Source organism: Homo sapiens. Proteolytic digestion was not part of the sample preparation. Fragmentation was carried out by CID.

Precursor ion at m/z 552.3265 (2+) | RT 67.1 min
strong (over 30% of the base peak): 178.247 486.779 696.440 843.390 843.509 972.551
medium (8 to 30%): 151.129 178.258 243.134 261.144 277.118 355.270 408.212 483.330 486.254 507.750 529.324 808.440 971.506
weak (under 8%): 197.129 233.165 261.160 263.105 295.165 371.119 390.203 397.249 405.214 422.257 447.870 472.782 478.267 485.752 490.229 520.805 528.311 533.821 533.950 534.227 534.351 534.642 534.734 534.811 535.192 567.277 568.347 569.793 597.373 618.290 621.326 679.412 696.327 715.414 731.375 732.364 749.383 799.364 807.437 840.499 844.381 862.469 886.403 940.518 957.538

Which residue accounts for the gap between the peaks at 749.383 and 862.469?
Taking the difference yields 113.086, in agreement with leucine or isoleucine (L/I), residue mass 113.084.

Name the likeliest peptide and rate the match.
KLIQNVFEI (prob. 99%)

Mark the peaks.
233.165 b4-H2O++
243.134 y2-H2O+
261.144 y2+
277.118 internal-FE
355.270 b3+
390.203 y3-H2O+
408.212 y3+
422.257 b7++
478.267 b8-NH3++
483.330 b4+
486.779 b8++
490.229 internal-NVFE
597.373 b5+
621.326 y5+
679.412 b6-NH3+
696.440 b6+
731.375 y6-H2O+
749.383 y6+
843.509 b7+
862.469 y7+
957.538 y8-H2O+
972.551 b8+

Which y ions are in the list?
y2, y3, y5, y6 and y7.

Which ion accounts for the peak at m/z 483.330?
At m/z 483.330 the ion is b4+, which denotes the first 4 residues (KLIQ), charge 1+.

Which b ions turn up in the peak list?
b3, b4, b5, b6, b7 and b8.

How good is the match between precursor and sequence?
Expected m/z 552.3266; deviation -0.2 ppm.